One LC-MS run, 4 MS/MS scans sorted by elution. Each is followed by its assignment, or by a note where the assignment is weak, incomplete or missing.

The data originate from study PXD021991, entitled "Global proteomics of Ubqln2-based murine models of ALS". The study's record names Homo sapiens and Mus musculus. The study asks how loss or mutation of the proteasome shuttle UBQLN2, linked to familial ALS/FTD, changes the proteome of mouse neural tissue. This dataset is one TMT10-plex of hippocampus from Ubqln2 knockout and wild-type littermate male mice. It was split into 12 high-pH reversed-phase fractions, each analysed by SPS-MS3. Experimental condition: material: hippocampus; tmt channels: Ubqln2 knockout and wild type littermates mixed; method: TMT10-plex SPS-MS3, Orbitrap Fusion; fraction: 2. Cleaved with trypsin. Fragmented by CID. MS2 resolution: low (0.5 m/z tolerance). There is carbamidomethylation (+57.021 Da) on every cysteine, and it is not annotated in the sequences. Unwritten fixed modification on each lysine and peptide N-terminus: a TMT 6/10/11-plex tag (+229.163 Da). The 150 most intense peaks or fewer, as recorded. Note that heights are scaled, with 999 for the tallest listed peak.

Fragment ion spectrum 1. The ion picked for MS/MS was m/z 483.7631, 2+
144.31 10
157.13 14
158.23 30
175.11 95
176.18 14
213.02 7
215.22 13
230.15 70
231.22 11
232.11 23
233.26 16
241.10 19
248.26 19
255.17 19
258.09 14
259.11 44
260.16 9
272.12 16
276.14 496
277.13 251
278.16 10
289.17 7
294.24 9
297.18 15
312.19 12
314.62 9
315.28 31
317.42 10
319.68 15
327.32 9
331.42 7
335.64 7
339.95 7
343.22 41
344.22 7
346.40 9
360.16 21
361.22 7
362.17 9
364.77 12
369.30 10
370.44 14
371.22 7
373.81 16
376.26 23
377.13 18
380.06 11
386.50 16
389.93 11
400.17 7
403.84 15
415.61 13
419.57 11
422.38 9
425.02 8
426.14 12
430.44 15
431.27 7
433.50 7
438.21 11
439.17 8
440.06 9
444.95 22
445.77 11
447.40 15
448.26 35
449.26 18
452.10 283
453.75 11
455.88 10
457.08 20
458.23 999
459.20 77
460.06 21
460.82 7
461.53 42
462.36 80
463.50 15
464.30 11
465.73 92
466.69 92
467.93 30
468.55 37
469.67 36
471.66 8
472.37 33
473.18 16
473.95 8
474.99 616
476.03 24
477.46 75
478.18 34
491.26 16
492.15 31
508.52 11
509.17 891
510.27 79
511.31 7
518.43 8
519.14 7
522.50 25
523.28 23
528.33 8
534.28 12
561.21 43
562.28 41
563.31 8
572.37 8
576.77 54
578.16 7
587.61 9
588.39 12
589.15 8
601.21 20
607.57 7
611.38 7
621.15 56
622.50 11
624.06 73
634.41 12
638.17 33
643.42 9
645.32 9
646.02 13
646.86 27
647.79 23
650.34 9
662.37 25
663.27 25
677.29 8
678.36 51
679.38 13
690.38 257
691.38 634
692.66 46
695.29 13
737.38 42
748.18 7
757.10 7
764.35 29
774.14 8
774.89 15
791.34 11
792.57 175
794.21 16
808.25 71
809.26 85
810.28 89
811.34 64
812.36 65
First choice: unidentified

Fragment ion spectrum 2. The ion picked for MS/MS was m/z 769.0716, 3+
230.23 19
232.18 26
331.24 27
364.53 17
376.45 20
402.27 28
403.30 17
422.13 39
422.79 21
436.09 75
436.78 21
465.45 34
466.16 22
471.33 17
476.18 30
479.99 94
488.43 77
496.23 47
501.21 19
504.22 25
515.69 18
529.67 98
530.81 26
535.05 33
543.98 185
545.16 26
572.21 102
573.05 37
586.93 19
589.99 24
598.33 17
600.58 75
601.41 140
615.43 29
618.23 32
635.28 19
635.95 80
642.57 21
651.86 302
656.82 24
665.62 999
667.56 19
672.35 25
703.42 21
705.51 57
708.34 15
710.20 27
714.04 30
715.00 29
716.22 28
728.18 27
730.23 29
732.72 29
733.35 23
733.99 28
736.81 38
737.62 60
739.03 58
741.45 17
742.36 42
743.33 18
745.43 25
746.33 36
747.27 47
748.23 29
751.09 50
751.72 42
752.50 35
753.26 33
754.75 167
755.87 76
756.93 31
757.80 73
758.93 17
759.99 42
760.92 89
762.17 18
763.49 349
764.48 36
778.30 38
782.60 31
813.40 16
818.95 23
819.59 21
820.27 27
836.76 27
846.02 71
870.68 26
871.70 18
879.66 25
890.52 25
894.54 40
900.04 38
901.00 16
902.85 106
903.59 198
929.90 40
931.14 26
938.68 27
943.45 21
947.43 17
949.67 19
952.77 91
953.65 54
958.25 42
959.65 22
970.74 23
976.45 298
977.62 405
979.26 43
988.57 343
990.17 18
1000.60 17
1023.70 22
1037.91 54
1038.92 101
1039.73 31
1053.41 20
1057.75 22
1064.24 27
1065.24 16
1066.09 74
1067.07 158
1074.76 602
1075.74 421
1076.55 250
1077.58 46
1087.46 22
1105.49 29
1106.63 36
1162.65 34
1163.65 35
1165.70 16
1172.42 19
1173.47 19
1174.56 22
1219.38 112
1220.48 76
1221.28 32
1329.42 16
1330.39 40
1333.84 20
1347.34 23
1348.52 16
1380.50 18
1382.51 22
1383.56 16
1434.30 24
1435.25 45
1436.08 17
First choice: not identified

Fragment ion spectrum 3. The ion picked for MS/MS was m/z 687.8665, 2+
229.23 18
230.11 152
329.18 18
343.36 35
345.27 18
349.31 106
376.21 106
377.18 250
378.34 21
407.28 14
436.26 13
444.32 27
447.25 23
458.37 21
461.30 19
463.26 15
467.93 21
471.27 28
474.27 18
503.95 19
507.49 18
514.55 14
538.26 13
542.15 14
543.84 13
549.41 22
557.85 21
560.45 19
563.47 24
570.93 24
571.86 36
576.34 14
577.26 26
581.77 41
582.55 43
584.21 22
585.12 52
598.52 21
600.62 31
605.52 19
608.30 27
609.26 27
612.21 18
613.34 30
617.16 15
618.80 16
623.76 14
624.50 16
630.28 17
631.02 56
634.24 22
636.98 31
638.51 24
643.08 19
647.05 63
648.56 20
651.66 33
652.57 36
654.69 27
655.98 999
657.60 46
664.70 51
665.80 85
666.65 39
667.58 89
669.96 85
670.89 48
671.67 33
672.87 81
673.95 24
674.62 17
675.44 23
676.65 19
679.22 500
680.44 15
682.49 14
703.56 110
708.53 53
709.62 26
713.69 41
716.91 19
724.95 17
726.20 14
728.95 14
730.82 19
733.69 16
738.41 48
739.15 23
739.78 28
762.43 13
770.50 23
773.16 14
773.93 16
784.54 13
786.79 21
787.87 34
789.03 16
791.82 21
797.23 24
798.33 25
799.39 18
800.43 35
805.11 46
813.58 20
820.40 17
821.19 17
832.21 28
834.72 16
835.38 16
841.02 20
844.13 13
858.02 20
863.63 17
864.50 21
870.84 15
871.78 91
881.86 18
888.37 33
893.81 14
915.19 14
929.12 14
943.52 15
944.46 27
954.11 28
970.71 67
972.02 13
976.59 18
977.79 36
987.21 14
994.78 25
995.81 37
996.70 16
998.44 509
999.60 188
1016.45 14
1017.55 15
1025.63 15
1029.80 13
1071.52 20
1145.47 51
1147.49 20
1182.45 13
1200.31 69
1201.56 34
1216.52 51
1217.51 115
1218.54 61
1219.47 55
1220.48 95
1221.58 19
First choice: FPYAYVTER
Confidence: 70%
Fragment assignments: y8 = 998.44, p-18^2+ = 679.22, b1 = 377.18, y8 M+1 = 999.60, a1 = 349.31, b5 = 871.78, y5 = 667.58, b6 = 970.71, b4 = 708.53, y6 = 738.41, b4 M+1 = 709.62, b1 M+1 = 378.34

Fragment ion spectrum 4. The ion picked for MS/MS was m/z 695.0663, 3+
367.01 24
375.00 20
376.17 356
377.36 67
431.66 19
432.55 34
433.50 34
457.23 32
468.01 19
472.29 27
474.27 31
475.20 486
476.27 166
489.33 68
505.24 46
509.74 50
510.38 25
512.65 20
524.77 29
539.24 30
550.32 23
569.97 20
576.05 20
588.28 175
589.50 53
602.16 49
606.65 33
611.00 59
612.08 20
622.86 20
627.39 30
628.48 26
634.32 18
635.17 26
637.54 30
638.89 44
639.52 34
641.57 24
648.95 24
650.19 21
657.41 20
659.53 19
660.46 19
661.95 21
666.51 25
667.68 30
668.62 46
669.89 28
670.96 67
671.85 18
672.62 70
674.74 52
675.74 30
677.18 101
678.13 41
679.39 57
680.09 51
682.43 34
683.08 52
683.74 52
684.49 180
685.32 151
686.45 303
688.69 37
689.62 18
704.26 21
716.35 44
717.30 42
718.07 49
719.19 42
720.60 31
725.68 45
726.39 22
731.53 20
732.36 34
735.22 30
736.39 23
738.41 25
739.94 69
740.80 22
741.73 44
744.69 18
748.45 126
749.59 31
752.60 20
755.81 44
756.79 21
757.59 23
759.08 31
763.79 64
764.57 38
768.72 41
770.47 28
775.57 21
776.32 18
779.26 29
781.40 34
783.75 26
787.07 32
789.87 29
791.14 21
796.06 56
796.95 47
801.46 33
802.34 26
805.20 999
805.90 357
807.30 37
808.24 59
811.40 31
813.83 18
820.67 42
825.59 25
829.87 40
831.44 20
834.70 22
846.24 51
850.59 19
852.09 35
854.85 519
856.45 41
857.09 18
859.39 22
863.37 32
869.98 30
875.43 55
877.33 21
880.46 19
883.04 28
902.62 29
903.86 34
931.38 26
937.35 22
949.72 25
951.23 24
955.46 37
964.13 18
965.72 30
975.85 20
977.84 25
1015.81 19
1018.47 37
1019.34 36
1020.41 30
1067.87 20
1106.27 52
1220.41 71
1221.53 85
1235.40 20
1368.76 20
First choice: VIANLDYSDFQIVK
Confidence: 95%
Bond coverage: 6 of 13
Protein match: Acylphosphatase-1 (Acyp1, P56376)
Taxon: Mus musculus
Fragment assignments: b12^2+ = 805.20, b13^2+ = 854.85, y2 = 475.20, y1 = 376.17, b10^2+ = 684.49, y3 = 588.28, y2 M+1 = 476.27, b11^2+ = 748.45, y1 M+1 = 377.36, y4 = 716.35, b7 = 1018.47, y5 = 863.37